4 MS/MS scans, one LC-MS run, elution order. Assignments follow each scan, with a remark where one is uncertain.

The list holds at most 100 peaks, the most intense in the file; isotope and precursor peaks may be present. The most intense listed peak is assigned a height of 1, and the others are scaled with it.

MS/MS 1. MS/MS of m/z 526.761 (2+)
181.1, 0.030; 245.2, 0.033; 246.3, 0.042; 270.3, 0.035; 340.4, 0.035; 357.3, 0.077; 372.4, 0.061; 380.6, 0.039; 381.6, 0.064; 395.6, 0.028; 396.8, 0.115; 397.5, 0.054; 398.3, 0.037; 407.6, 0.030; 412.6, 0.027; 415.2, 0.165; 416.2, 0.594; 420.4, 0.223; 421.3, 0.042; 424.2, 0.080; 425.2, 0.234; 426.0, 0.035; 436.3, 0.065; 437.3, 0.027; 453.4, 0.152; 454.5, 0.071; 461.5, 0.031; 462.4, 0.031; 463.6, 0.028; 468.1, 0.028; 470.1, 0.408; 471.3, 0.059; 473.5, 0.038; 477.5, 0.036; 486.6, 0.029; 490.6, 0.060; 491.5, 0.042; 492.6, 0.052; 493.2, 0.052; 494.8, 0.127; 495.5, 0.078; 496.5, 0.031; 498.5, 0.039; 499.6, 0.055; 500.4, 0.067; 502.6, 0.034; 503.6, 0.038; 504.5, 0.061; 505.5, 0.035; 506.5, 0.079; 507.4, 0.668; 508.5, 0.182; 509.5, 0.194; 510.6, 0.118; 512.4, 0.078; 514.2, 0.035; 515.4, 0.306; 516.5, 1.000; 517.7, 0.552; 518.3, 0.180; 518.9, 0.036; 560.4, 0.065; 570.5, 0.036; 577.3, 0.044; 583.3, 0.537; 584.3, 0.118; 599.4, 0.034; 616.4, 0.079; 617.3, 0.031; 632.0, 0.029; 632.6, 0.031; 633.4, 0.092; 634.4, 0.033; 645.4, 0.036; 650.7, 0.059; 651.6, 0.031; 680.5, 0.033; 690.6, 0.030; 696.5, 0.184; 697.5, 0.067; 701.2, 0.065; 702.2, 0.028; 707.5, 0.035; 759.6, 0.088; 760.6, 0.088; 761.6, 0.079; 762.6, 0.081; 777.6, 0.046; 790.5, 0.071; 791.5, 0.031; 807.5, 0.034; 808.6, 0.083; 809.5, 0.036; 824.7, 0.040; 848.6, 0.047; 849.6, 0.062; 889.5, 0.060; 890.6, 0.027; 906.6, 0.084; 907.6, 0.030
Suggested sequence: GGNQLYC[Propionamide]VK
Probability correct: 0.90
Modifications: propionamide on C7 | Backbone bonds with an ion: 5 of 8
Ion assignments: 246.3 -> y2, 357.3 -> b4, 420.4 -> y3, 421.3 -> y3+i, 453.4 -> b5-NH3, 470.1 -> y7²⁺ or b5, 583.3 -> y4, 584.3 -> y4+i, 616.4 -> b6-NH3, 617.3 -> b6-NH3+i, 633.4 -> b6, 634.4 -> b6+i, 696.5 -> y5, 697.5 -> y5+i, 889.5 -> b8-NH3, 890.6 -> b8-NH3+i, 906.6 -> b8, 907.6 -> b8+i

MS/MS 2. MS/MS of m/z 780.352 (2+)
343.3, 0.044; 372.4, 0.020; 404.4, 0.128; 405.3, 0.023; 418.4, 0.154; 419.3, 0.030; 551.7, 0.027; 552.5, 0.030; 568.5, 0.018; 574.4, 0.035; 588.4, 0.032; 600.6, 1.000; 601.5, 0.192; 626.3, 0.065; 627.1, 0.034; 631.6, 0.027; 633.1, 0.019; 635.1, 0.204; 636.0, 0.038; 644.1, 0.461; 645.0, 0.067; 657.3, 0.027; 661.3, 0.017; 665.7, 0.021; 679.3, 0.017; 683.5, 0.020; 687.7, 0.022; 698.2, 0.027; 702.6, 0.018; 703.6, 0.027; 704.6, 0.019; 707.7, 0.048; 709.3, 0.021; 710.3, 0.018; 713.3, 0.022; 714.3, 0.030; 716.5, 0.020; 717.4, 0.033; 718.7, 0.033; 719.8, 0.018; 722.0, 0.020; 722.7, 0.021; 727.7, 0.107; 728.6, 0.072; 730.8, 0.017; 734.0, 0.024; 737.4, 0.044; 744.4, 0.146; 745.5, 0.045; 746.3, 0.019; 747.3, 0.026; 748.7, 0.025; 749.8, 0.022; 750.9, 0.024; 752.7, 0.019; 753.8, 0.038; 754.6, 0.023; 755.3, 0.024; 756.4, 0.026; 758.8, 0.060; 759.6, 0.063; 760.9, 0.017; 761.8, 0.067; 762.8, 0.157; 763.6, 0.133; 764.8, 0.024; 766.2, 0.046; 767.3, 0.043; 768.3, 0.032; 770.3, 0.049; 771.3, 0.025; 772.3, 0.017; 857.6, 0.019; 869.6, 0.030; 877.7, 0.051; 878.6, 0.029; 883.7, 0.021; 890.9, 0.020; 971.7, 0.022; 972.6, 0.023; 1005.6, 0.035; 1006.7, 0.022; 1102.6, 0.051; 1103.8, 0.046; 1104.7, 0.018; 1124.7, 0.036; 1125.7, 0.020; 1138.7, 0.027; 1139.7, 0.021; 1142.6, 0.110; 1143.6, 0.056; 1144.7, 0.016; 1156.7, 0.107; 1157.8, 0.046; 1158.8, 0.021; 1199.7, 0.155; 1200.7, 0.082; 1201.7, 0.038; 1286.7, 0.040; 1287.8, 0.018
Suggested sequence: WSSPPQC[Propionamide]EGLPC[Carbamidomethyl]K
Probability correct: 0.65
Runners-up: something unlisted 0.35
Ion assignments: 343.3 -> b3-H2O, 404.4 -> y3, 405.3 -> y3+i, 574.4 -> y5, 600.6 -> y10²⁺, 635.1 -> y11-H2O²⁺, 644.1 -> y11²⁺, 683.5 -> b6, 703.6 -> y6, 1005.6 -> y8, 1006.7 -> y8+i, 1102.6 -> y9, 1156.7 -> b10, 1157.8 -> b10+i, 1199.7 -> y10, 1200.7 -> y10+i, 1286.7 -> y11, 1287.8 -> y11+i

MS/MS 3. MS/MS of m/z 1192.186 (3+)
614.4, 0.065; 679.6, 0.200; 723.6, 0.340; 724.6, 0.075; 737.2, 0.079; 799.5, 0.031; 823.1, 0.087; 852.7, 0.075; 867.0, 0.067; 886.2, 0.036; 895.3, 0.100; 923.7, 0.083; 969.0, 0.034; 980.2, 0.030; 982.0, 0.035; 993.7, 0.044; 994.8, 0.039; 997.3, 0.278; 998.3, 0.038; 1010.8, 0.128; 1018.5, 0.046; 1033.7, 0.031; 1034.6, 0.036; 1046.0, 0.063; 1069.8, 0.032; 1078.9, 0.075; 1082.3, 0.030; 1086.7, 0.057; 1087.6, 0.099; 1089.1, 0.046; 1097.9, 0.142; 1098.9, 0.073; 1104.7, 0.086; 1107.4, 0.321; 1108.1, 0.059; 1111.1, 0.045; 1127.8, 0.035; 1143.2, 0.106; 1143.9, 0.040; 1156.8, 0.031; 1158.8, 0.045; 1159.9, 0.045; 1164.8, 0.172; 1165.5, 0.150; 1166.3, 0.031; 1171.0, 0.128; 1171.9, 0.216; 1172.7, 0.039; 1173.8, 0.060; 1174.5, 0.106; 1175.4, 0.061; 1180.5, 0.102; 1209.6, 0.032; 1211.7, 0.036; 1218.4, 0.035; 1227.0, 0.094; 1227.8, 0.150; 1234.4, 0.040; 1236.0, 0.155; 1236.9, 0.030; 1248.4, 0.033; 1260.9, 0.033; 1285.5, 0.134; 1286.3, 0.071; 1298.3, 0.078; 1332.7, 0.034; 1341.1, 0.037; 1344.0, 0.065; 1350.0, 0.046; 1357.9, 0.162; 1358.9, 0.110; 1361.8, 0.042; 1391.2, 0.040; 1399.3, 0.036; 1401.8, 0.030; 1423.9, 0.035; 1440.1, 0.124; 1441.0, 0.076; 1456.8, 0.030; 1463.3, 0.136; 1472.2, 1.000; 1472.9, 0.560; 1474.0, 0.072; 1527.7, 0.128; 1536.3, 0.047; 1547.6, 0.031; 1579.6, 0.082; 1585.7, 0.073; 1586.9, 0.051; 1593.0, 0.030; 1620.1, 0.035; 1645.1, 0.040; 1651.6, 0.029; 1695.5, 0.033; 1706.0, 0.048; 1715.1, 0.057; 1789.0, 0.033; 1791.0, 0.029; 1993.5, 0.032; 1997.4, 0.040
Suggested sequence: unidentified

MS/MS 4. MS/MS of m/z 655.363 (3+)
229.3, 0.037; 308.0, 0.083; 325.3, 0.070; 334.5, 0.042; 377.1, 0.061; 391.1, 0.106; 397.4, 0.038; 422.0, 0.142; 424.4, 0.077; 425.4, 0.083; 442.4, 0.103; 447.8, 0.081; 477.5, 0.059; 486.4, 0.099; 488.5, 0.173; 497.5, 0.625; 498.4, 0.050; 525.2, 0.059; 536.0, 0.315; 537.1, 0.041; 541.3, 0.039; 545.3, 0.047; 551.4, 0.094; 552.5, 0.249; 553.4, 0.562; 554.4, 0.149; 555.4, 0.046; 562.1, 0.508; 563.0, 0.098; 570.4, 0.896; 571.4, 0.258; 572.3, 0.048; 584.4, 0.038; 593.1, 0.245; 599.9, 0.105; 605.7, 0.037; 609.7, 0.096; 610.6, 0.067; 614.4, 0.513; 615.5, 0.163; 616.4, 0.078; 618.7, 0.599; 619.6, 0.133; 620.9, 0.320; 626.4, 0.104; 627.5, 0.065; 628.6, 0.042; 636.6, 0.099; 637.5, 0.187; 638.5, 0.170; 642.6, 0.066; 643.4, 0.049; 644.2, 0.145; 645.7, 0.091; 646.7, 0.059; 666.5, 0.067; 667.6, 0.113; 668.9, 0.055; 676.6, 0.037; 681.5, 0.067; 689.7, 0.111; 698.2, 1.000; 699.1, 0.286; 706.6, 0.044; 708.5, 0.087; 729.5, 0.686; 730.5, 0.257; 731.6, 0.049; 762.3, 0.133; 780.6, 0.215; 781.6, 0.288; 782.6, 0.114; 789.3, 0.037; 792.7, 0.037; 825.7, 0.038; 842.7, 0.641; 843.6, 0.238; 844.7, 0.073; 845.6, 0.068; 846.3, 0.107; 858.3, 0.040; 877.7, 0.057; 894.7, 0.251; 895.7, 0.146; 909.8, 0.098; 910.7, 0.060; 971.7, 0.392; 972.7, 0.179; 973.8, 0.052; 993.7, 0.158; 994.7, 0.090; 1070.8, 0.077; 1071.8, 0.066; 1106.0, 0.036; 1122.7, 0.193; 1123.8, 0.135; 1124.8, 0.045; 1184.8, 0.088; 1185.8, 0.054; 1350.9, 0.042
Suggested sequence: TSSRIR[Methyl]FMLQDVLDLR
Probability correct: 0.60
Runners-up: TSSR[Methyl]IRFMLQDVLDLR 0.25; something unlisted 0.15
Ion assignments for the leading candidate: 486.4 -> y8²⁺, 497.5 -> b8²⁺, 545.3 -> b5, 593.1 -> y14³⁺, 781.6 -> b13²⁺, 971.7 -> y8, 972.7 -> y8+i, 993.7 -> b8, 994.7 -> b8+i

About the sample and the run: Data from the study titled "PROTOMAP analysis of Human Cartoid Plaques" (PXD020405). The sample was obtained from Homo sapiens. Conditions of this sample: material: carotid atherosclerotic plaque tissue; clinical group: carotid atherosclerosis; method: SDS-PAGE in-gel tryptic digest, label-free LC-MS/MS; fraction: gel band 4. The sample was digested using trypsin. The peptide ions were fragmented by CID. The fragment scans are low resolution (about ±0.5 m/z).